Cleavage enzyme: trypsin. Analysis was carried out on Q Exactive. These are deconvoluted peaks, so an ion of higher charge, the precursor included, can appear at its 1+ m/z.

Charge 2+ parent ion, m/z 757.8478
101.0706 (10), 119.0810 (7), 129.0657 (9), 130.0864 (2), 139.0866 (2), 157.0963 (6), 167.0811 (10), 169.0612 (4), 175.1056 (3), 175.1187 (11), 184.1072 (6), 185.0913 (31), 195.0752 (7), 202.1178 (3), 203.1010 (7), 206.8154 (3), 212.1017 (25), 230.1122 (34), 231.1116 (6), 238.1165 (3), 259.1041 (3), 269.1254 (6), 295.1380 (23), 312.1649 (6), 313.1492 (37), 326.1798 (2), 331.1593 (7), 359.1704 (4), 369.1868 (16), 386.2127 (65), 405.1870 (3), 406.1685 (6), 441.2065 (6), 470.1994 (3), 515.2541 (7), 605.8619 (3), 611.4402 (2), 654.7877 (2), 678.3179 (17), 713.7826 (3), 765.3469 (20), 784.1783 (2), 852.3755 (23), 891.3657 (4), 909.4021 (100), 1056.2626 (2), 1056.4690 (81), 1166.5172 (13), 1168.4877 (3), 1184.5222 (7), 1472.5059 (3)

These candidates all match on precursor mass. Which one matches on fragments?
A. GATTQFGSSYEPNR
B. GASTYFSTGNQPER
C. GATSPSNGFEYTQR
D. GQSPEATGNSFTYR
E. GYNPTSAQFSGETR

Choice A, GATTQFGSSYEPNR.

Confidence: 99%
Ion assignments:
m/z 175.12: y1
m/z 386.21: y3
m/z 515.25: y4
m/z 678.32: y5
m/z 765.35: y6
m/z 852.38: y7
m/z 909.40: y8
m/z 1056.47: y9
m/z 1184.52: y10
m/z 129.07: b2
m/z 230.11: b3
m/z 331.16: b4
m/z 369.19: y3-NH3
m/z 1166.52: y10-H2O
m/z 212.10: b3-H2O
m/z 313.15: b4-H2O
m/z 441.21: b5-H2O
m/z 101.07: a2
m/z 202.12: a3
m/z 175.11: internal-TT-CO
m/z 185.09: internal-TT-H2O
m/z 203.10: internal-TT